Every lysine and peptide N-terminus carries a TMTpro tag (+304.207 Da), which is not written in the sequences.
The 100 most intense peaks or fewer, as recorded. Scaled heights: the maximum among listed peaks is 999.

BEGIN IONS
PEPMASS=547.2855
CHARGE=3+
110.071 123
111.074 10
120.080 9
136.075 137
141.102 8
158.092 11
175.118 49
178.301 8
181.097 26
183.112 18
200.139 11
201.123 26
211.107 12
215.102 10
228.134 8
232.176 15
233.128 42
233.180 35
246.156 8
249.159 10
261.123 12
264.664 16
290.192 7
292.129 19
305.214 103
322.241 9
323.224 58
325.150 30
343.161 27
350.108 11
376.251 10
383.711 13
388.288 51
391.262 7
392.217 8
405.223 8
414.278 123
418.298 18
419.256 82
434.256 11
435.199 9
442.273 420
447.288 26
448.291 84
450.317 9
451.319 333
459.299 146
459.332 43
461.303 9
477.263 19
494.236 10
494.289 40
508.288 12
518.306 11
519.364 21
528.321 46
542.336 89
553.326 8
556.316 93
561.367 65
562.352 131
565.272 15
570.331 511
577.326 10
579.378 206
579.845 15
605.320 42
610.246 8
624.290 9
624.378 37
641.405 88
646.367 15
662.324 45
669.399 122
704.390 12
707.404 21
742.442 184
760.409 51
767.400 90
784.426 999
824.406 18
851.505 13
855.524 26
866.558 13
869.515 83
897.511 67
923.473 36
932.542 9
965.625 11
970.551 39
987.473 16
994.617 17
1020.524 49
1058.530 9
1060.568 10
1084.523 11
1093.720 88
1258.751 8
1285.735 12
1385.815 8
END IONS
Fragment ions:
* 175.118 = y1 +R
* 824.406 = y6
* 987.473 = y7 +Y
* 494.236 = y7++
* 1084.523 = y8 +P
* 419.256 = b1 +N
* 556.316 = b2 +H
* 1058.530 = b6
* 158.092 = y1-NH3
* 405.223 = y3-CH4SO
* 518.306 = y4-CH4SO
* 646.367 = y5-CH4SO
* 760.409 = y6-CH4SO
* 923.473 = y7-CH4SO
* 1020.524 = y8-CH4SO
* 391.262 = a1
* 528.321 = a2
* 110.071 = H immonium
* 120.080 = F immonium
* 136.075 = Y immonium
* 305.214 = whole tag
* 111.074 = H immonium iso1
Best match: NHPYNQIM(ox)FR (prob. 90%)
Modified residues: oxidation on M8 | Molecular formula: C67[13C]7H111N19[15N]2O19S | Calculated mass: 1638.8261 Da | Precursor error: +5.2 ppm | Intensity explained: 15% | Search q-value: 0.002 | From protein: Antiviral innate immune response receptor RIG-I (Rigi, Q6Q899) | Location: 381-390 | Organism: Mus musculus | Precursor neutral mass: 1638.835 Da | Order not shown by the fragments: N5-Q6, I7-F9

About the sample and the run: Origin (species): Mus musculus. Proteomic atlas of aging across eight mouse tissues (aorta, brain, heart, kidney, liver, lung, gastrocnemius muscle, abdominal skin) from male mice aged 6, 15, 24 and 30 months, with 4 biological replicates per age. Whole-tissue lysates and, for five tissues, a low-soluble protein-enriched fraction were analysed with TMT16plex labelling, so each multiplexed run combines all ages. Protease: trypsin. Spectrometer: Orbitrap Fusion Lumos.